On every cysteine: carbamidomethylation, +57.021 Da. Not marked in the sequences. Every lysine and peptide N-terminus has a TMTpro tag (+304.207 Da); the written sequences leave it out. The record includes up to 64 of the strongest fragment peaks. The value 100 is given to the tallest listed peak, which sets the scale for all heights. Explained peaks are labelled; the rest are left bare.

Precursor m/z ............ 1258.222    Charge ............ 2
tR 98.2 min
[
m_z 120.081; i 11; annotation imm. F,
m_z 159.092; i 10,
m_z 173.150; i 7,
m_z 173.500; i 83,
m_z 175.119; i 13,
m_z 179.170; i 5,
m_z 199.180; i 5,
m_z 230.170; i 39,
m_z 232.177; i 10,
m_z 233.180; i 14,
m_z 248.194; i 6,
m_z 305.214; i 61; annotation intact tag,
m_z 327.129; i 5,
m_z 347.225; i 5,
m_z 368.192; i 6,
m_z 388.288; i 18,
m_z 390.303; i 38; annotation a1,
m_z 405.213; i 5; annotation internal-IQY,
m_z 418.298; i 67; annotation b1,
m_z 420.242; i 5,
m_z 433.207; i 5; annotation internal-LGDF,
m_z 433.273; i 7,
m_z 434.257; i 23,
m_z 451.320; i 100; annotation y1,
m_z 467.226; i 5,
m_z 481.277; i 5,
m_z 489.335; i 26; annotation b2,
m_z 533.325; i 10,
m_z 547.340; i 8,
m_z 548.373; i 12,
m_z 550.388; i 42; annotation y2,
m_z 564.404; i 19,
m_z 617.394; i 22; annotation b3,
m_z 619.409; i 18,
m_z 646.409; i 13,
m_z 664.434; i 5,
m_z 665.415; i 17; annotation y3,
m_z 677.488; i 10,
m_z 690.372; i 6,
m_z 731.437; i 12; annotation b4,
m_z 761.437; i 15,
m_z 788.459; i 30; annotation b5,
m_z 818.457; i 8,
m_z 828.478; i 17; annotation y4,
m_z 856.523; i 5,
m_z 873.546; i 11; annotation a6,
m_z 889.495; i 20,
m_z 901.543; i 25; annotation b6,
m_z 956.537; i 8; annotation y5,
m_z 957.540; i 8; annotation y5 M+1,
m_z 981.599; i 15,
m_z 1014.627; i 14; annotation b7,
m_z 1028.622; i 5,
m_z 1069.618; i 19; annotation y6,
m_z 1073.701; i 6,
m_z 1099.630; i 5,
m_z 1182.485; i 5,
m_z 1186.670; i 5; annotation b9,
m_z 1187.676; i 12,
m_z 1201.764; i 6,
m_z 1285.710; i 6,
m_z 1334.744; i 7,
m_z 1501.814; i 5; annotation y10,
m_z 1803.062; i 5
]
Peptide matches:
1. IAQNGILGDFIIQYDVK (firm)
Monoisotopic mass: 2514.4343 Da; Organism: Rattus norvegicus

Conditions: The sample was taken from Rattus norvegicus. Sample details: material: whole brain. Digestion: trypsin. Mass spectrometer Orbitrap Fusion, fragmentation HCD.